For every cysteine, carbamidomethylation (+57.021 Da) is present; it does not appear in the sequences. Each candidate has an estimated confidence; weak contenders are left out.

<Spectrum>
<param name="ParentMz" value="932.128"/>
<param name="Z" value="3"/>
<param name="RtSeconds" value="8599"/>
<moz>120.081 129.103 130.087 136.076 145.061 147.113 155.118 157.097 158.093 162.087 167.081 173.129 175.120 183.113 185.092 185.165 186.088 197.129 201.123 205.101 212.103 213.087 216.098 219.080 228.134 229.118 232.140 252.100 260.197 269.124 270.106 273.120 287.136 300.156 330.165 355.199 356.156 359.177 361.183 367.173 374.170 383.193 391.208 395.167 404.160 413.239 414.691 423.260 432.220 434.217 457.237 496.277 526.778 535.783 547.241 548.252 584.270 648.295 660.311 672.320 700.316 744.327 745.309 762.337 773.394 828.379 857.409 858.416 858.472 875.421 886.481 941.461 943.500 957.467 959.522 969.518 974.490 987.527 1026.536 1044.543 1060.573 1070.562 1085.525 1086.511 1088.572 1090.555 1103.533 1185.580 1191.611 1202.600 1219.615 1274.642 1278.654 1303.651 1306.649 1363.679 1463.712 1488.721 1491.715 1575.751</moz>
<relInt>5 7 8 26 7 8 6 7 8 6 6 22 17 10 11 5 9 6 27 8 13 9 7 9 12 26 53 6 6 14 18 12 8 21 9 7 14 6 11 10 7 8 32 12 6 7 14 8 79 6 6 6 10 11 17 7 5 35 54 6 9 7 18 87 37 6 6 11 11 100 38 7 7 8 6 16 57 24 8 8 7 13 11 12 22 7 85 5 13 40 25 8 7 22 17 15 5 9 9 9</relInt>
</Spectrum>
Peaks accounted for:
- y1+ +R, 175.12
- y2+ +G, 232.14
- y3+ +E, 361.18
- y4+ +A, 432.22
- y5+ +D, 547.24
- y6+ +T, 648.30
- y7+ +N, 762.34
- y8+ +L, 875.42
- y9+ +V, 974.49
- y10+ +E, 1103.53
- y11+ +V, 1202.60
- y12+ +T, 1303.65
- y14+ +GQ, 1488.72
- y15+ +S, 1575.75
- b3+ +AYR, 391.21
- b6+ +PGD, 660.31
- b7+ +I, 773.39
- b8+ +L, 886.48
- b9+ +T, 987.53
- b10+ +T, 1088.57
- b11+ +M, 1219.62
- b12+ +S, 1306.65
- b13+ +G, 1363.68
- b14+ +Q, 1491.72
- y1-NH3+, 158.09
- y7-H2O+, 744.33
- y7-NH3+, 745.31
- y8-H2O+, 857.41
- y9-NH3+, 957.47
- y10-H2O+, 1085.53
- y10-NH3+, 1086.51
- y11-NH3+, 1185.58
- b9-H2O+, 969.52
- b10-H2O+, 1070.56
- b10-H2O++, 535.78
- a10+, 1060.57
- a11+, 1191.61
- a12+, 1278.65
- int SG, 145.06
- int TV-CO, 173.13
- int TV-H2O, 183.11
- int GQ, 186.09
- int TV, 201.12
- int NT, 216.10
- int MS, 219.08
- int LN, 228.13
- int DI, 229.12
- int GQT-H2O, 269.12
- int PGD, 270.11
- int SGQ, 273.12
- int GQT, 287.14
- int TVE, 330.17
- int SGQT, 374.17
- int PGDI, 383.19
- int MSGQ, 404.16
- int PGDIL, 496.28
- Imm-Y, 136.08
Top candidate: AYRPGDILTTMSGQTVEVLNTDAEGR (0.99)
Chemical formula: C117H192N34O43S; Cleavages seen: 21 of 25; Protein match: Probable cytosol aminopeptidase (pepA, B4F2N1); Location: 330-355; Taxon: Proteus mirabilis; Neutral mass: 2793.362 Da; Residues whose order the peaks leave open: A1-R3, P4-D6

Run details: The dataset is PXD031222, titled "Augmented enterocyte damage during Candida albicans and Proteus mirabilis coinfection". Species listed for the study: Candida albicans and Proteus mirabilis HI4320. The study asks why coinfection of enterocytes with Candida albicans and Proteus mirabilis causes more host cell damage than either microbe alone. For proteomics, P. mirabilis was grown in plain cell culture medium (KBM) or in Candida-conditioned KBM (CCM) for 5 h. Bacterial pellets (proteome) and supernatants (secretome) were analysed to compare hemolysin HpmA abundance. The sample: strain: HI4320; medium: KBM cell culture medium; treatment: none (unconditioned medium); time: 5 h. Protein cleavage by trypsin. Measurements were performed with Q Exactive HF as the instrument.